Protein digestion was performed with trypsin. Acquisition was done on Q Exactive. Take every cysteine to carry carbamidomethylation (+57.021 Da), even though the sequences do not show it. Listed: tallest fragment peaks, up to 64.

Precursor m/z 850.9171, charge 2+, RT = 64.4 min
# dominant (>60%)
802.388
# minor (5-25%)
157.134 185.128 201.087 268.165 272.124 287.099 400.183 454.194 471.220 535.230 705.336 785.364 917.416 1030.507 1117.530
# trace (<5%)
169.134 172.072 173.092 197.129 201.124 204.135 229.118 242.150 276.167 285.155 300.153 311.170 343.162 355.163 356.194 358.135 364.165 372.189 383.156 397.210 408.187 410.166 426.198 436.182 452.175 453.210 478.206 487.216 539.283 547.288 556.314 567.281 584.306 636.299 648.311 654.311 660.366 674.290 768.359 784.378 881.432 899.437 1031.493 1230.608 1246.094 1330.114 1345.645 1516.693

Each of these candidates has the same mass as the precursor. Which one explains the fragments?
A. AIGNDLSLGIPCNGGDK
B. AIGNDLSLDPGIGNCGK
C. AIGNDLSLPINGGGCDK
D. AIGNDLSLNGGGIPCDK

B.

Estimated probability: 99%
Explained peaks: 802.388 y8; 535.230 y5; 157.134 a2; 1117.530 y11; 917.416 y9; 454.194 b5-NH3; 287.099 int. GND; 185.128 b2; 471.220 b5; 1030.507 y10; 400.183 int. IGND; 785.364 y8-NH3; 705.336 y7; 268.165 int. PGI; 364.165 y3; 1230.608 y12; 648.311 y6; 453.210 b5-H2O; 1516.693 y15; 204.135 y2; 172.072 int. GN; 242.150 b3; 478.206 y4; 567.281 b6-NH3; 654.311 b7-NH3; 899.437 b9; 229.118 int. DL; 356.194 b4; 1345.645 y13; 584.306 b6; 285.155 int. IGN; 201.124 int. LS; 881.432 b9-H2O
Likely co-fragmented peptide: AEAAPVAEPAPEEADHEHPLTEEESVLAAETR (4+), giving 201.087 b2; 272.124 b3; 276.167 y2; 343.162 b4; 539.283 b6; 660.366 y6